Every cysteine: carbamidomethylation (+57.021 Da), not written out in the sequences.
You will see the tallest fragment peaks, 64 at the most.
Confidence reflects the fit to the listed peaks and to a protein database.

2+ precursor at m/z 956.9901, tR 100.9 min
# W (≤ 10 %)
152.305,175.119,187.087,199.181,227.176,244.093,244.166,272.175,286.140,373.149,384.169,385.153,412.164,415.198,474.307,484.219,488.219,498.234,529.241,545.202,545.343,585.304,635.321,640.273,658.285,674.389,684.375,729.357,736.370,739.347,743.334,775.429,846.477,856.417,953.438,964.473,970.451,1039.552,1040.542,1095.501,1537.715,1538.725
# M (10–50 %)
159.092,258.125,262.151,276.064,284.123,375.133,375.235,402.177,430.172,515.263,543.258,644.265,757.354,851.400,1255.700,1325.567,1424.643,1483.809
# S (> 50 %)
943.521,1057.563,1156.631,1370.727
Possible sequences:
* GDAWIDVVNPATEAVISR [near certain, 99%]
PTMs: none | Formula: C84H133N23O28 | Calculated mass: 1911.9690 Da | Mass error: -1.8 ppm | Intensity explained: 79% | Bonds covered: 15 of 17 | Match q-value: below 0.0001 | Protein match: Lactaldehyde dehydrogenase (aldA, P25553) | Location: 20-37 | Observed mass: 1911.966 Da
Matched peaks: {"imm(W)": 159.09, "y1": 175.12, "b3": 244.09, "internal AW": 258.13, "y2": 262.15, "internal DAW": 373.15, "y3": 375.24, "a4": 402.18, "b4-H2O": 412.16, "internal WID": 415.20, "b4": 430.17, "y4": 474.31, "a5": 515.26, "b5": 543.26, "y5": 545.34, "b6-H2O": 640.27, "b6": 658.29, "y6": 674.39, "a7": 729.36, "b7-H2O": 739.35, "b7": 757.35, "y7": 775.43, "y8": 846.48, "b8": 856.42, "y9": 943.52, "b9-NH3": 953.44, "b9": 970.45, "y10-H2O": 1039.55, "y10-NH3": 1040.54, "y10": 1057.56, "y11": 1156.63, "y12": 1255.70, "y13": 1370.73, "y14": 1483.81}
Probable second peptide in the scan: DCVLVDDMIDTGGTLCK (2+), giving b2 276.06, b3 375.13, b4 488.22, y6 635.32, y7 736.37, y9 964.47, y12 1325.57, y13 1424.64, y14 1537.72

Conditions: Sample from Escherichia coli. The sample: strain: K-12; material: cell pellet; medium: M9 minimal medium with glucose. Protein digestion was performed with trypsin. For these measurements the instrument was Q Exactive Plus and fragmentation was done by HCD.